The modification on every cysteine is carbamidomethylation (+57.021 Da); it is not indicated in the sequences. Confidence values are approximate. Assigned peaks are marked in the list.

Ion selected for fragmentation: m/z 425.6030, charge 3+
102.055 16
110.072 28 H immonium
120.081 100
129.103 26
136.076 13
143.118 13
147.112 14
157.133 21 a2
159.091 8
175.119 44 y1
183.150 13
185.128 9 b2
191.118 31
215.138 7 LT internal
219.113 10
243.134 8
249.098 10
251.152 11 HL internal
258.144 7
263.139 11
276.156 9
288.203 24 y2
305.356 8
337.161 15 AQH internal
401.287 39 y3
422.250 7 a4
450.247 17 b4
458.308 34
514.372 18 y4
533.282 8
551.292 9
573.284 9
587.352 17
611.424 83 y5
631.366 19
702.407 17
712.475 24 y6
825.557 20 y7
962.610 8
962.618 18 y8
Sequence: IAQHLTPLLLR
Match confidence: near certain, 99%
Mods: none
Calculated monoisotopic mass: 1273.7870 Da
Error: +0.1 ppm
Intensity explained: 48%
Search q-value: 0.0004
Observed mass: 1273.787 Da
Order not shown by the fragments: I1-A2

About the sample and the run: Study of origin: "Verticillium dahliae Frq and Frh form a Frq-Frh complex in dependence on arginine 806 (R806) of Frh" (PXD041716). Organism(s): Verticillium dahliae JR2. Experimental condition: strain: JR2; material: mycelium; medium: simulated xylem medium; time: 2 days; extract: GFP pull-down eluate. The digestion used trypsin. Run on Q Exactive HF. Charge deconvolution was applied to those fragments whose charge was readable.